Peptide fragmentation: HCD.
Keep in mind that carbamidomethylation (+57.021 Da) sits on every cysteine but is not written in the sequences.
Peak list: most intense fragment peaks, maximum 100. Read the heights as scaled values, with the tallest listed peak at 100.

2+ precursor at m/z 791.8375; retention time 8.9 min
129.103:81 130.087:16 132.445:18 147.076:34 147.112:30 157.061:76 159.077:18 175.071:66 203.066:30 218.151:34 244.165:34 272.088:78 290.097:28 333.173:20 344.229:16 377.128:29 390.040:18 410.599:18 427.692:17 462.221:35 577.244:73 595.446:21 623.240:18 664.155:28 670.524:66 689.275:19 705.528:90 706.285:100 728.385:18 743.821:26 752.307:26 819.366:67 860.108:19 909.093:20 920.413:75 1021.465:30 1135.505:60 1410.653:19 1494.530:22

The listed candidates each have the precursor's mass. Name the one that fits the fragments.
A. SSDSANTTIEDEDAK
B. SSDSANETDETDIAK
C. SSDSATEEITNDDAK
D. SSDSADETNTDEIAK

A.

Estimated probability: 99%
Peak annotations: y1-H2O+ (129.103), y1-NH3+ (130.087), a2+ (147.076), y1+ (147.112), b2-H2O+ (157.061), int(SA) (159.077), b2+ (175.071), int(SD) (203.066), y2+ (218.151), b3-H2O+ (272.088), b3+ (290.097), y3+ (333.173), b4+ (377.128), y4+ (462.221), y5+ (577.244), y6+ (706.285), y7+ (819.366), y8+ (920.413), y9+ (1021.465), y10+ (1135.505)